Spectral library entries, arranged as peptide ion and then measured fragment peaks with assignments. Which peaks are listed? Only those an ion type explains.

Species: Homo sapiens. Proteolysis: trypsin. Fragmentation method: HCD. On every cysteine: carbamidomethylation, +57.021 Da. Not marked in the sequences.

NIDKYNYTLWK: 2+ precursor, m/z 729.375
	129.103 <47.7> y1-H2O
	130.087 <22.4> y1-NH3
	136.076 <26.4> immonium Y
	147.113 <35.0> y1
	159.092 <44.5> immonium W
	200.140 <100.0> a2
	211.108 <4.4> b2-NH3
	228.135 <19.5> b2
	244.129 <14.8> internal DK
	278.115 <3.4> internal YN
	315.180 <3.8> y2-H2O
	316.165 <8.9> y2-NH3
	333.193 <46.5> y2
	343.163 <8.5> b3
	547.326 <10.8> y4
	558.301 <3.3> y8²⁺
	558.803 <4.2> y8²⁺ M+1
	615.812 <12.8> y9²⁺
	634.324 <4.1> b5
	672.360 <3.6> y10²⁺
	720.367 <21.2> precursor-H2O²⁺
	720.855 <11.5> precursor-NH3²⁺
	987.499 <29.9> y7
	994.453 <3.3> b8-H2O
	1107.554 <3.5> b9-H2O
	1115.591 <9.3> y8
	1125.549 <4.3> b9
	1230.619 <34.1> y9
Match confidence: 99%

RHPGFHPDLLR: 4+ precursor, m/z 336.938
	110.072 <100.0> immonium H
	112.087 <9.3> immonium R-NH3
	120.081 <21.4> immonium F
	127.087 <2.0> internal PG-CO
	139.075 <7.1> b2-NH3²⁺
	147.588 <16.8> b2²⁺
	155.082 <4.8> internal PG
	157.108 <2.1> y1-H2O
	158.093 <2.5> y1-NH3
	175.119 <20.7> y1
	185.093 <8.2> internal PD-CO
	199.181 <2.3> internal LL-CO
	201.123 <11.4> internal DL-CO
	213.087 <9.4> internal PD
	227.175 <9.1> internal LL
	229.119 <1.7> internal DL
	235.119 <5.5> internal HP
	257.140 <2.8> internal FH-CO
	266.173 <7.6> a2
	277.143 <2.8> b7³⁺
	285.137 <2.2> internal FH
	288.204 <5.3> y2
	294.167 <12.1> b2
	307.188 <25.6> y5²⁺
	342.157 <2.3> internal GFH
	351.195 <9.0> y9³⁺
	375.718 <2.4> y6²⁺
	401.288 <25.1> y3
	439.211 <2.0> internal HPGF
	448.243 <5.9> b4
	477.762 <4.4> y8²⁺
	516.315 <34.2> y4
	526.291 <2.1> y9²⁺
	567.317 <15.2> a5
	595.312 <17.2> b5
	613.367 <22.9> y5
Match confidence: 99%

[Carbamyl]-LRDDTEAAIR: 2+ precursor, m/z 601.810
	129.102 <21.9> a1
	143.082 <6.4> internal AA
	157.098 <4.2> b1
	158.093 <11.5> y1-NH3
	175.119 <74.3> y1
	271.177 <18.7> y2-NH3
	288.203 <9.0> y2
	313.199 <7.9> b2
	342.215 <6.0> y3-NH3
	359.241 <7.4> y3
	378.171 <3.9> b6-H2O²⁺
	411.199 <3.8> b3-NH3
	428.225 <6.6> b3
	430.277 <32.0> y4
	515.254 <4.3> y9-NH3²⁺
	526.225 <10.7> b4-NH3
	543.253 <18.2> b4
	559.320 <13.3> y5
	592.806 <4.3> precursor-H2O²⁺
	593.297 <100.0> precursor-NH3²⁺
	660.367 <34.3> y6
	756.314 <6.5> b6-NH3
	773.341 <17.0> b6
	775.394 <13.4> y7
	827.358 <5.0> b7-NH3
	844.375 <9.8> b7
	872.414 <10.3> y8-H2O
	887.425 <9.7> a8
	890.423 <33.3> y8
	898.393 <12.9> b8-NH3
	915.419 <29.5> b8
	1029.502 <15.8> y9-NH3
Match confidence: 99%

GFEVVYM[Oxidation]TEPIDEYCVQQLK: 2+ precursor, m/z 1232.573
	120.081 <33.4> immonium F
	129.103 <6.5> y1-H2O
	136.076 <25.6> immonium Y
	147.113 <8.3> y1
	177.102 <84.4> a2
	205.097 <86.4> b2
	229.119 <10.9> internal EV
	249.091 <9.1> internal M[Oxidation]T
	257.124 <6.4> internal QQ
	277.118 <7.3> internal FE
	311.106 <32.2> internal YM[Oxidation]
	326.172 <12.8> internal PID
	334.140 <100.0> b3
	376.187 <10.0> internal FEV
	388.162 <6.1> internal CVQ
	388.259 <11.3> y3
	405.214 <12.8> a4
	433.208 <50.8> b4
	455.213 <18.0> internal EPID
	498.302 <8.2> y4-H2O
	499.287 <12.1> y4-NH3
	516.313 <16.3> y4
	532.279 <9.1> b5
	568.171 <8.5> internal DEYC
	615.384 <14.2> y5
	775.410 <19.8> y6
	1067.529 <15.8> y8
	1182.549 <13.8> y9
	1392.681 <12.3> y11
	1393.691 <18.9> y11 M+1
Match confidence: 90%